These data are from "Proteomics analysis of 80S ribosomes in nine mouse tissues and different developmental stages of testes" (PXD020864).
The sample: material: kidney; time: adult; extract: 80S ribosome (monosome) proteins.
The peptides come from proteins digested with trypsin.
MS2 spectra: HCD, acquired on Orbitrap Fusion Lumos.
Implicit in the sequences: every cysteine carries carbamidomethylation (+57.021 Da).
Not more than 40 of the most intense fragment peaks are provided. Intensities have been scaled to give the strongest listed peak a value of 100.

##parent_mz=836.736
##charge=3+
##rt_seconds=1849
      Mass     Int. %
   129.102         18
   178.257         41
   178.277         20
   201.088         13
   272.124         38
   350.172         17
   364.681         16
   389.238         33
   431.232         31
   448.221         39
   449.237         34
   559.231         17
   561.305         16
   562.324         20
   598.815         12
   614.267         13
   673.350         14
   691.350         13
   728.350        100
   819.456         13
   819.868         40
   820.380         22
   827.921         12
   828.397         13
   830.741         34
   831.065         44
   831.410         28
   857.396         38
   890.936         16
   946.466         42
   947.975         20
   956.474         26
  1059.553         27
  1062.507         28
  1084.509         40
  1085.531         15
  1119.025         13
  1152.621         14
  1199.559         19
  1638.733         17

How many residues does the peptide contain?
Residue count: 24.

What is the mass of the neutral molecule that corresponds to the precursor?
Take the m/z, subtract 1.00728, multiply what remains by 3, and you get 2507.186 Da.

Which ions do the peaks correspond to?
mz,ion
728.350,y6
364.681,y6(2+)
857.396,y7 +E
956.474,y8 +V
1084.509,y10 +GA
1199.559,y11 +N[+0.9840]
1638.733,y16
819.868,y16(2+)
947.975,y18(2+) +KK
1062.507,y20(2+) +ND
201.088,b2 +EA
272.124,b3 +A
614.267,b6 +LND
561.305,b11(2+)
890.936,b18(2+)
1119.025,b22(2+)
830.741,p-H2O(3+)
831.065,p-NH3(3+)

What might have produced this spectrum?
EAALNDKKPGPGMN[+0.9840]GAVEPCAQPR
Certainty: 98%
Also possible: n/a